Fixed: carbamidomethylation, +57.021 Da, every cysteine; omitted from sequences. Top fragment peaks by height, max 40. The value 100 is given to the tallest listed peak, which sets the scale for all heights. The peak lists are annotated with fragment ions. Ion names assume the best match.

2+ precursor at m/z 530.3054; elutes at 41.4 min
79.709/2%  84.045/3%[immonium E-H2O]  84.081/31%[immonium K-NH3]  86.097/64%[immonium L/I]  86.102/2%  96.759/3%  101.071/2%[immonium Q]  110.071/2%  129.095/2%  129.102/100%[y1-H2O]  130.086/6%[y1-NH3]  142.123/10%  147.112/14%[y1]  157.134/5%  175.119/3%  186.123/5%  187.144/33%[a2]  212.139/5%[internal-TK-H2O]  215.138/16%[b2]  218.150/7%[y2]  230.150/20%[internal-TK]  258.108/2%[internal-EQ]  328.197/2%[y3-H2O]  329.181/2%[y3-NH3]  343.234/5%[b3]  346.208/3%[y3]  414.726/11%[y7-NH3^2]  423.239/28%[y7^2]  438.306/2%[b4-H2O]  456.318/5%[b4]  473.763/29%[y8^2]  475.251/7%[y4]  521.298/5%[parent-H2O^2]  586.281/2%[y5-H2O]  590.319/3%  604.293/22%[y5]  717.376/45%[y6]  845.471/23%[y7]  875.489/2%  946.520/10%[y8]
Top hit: ITKLEEQAK - very strong, 99%
Modifications: none; Matched intensity: 93%; From protein: Coronin (TRIADDRAFT_36434, B3S666); Location: 463-471; Measured neutral mass: 1058.596 Da; Order taken from the database: none

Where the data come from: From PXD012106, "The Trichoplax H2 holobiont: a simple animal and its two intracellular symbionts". Taxon: Trichoplax sp. H2. Recorded for this sample: material: whole animals. The sample was digested using trypsin. Mass spectrometer: Q Exactive. Fragmentation method: HCD.